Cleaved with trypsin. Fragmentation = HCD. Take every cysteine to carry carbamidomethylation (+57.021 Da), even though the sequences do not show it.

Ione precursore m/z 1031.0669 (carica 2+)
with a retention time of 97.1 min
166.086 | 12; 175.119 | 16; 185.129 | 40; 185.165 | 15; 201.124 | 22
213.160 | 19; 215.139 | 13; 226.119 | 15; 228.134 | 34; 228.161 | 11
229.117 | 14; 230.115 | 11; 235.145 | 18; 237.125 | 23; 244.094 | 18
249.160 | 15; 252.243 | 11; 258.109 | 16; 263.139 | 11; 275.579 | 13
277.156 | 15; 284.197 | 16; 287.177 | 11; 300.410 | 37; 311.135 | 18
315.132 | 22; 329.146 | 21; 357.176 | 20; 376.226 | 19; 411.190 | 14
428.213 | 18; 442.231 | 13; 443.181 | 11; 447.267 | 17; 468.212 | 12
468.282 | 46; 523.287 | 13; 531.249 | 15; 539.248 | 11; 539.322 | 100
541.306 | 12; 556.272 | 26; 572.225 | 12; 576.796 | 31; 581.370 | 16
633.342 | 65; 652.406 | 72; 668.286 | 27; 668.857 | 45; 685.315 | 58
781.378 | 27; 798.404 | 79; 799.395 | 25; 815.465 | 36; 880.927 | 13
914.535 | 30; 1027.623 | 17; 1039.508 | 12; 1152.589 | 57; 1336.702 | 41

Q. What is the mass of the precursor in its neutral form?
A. Applying (m/z − 1.00728) × 2 yields 2060.119 Da.

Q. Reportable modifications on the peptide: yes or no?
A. No, there is none to report.

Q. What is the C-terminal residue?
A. It is phenylalanine (F).

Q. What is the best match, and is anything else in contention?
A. LNEAQEIPSGLLALYVLAF
Conf.: 99%

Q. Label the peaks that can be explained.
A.
166.086	y_1
237.125	y_2
228.134	b_2
357.176	b_3
428.213	b_4
556.272	b_5
685.315	b_6
798.404	b_7
1039.508	b_10
1152.589	b_11
1336.702	b_13
411.190	b_4-NH3
539.248	b_5-NH3
668.286	b_6-NH3
781.378	b_7-NH3
284.197	internal GLL
311.135	internal EAQ-H2O
315.132	internal NEA
329.146	internal EAQ
442.231	internal AQEI
468.282	internal PSGLL
539.322	internal PSGLLA

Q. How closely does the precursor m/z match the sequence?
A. Error in ppm: -0.1 (calculated m/z 1031.0670).

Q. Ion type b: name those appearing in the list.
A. b2, b3, b4, b5, b6, b7, b10, b11 and b13.